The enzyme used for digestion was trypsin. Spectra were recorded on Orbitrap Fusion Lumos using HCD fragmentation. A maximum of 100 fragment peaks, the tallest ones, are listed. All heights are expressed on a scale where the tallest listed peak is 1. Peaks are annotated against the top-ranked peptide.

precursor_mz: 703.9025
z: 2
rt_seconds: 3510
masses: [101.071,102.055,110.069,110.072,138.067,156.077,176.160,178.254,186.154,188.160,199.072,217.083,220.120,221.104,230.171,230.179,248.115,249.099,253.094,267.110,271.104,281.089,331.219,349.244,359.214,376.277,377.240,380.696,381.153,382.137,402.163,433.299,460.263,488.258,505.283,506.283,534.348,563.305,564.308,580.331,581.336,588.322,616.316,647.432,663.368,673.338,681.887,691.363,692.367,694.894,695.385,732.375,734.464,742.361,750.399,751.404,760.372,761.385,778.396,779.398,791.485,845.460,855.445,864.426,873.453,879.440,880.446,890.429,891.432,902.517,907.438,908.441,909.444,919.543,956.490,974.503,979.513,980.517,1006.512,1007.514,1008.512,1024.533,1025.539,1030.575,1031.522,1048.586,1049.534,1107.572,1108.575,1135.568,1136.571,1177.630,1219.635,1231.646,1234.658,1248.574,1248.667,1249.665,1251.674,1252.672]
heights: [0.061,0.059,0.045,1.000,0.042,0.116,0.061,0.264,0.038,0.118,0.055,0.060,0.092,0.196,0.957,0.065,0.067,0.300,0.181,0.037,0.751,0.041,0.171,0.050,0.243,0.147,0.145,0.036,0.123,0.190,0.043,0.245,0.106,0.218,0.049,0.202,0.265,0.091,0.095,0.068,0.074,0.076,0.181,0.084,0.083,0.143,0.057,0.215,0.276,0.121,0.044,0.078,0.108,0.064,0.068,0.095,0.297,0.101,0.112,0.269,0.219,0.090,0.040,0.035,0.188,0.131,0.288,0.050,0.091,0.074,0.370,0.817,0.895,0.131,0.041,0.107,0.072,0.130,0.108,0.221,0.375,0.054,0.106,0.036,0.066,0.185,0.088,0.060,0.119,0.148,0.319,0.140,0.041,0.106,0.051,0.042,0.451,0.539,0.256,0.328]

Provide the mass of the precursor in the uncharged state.
Applying (m/z − 1.00728) × 2 yields 1405.790 Da.

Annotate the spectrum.
376.277 is y1 | 433.299 is y2 | 534.348 is y3 | 647.432 is y4 | 734.464 is y5 | 791.485 is y6 | 919.543 is y7 | 1048.586 is y8 | 359.214 is b1 | 488.258 is b2 | 616.316 is b3 | 673.338 is b4 | 760.372 is b5 | 873.453 is b6 | 974.503 is b7 | 1031.522 is b8 | 902.517 is y7-NH3 | 1030.575 is y8-H2O | 742.361 is b5-H2O | 855.445 is b6-H2O | 956.490 is b7-H2O | 331.219 is a1 | 460.263 is a2 | 588.322 is a3 | 732.375 is a5 | 845.460 is a6 | 694.894 is p-H2O²⁺ | 695.385 is p-NH3²⁺ | 402.163 is internal EQGS | 101.071 is Imm-Q | 102.055 is Imm-E | 230.171 is whole tag

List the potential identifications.
(tmt)-EEQGSITGK(tmt)
How sure: high, 99%
Probable second peptide in the scan: (tmt)-FEGQSEVQHD, 2+, precursor 702.84. Ions: 271.104 is y2 | 506.283 is b2 | 563.305 is b3 | 691.363 is b4 | 778.396 is b5 | 907.438 is b6 | 1006.512 is b7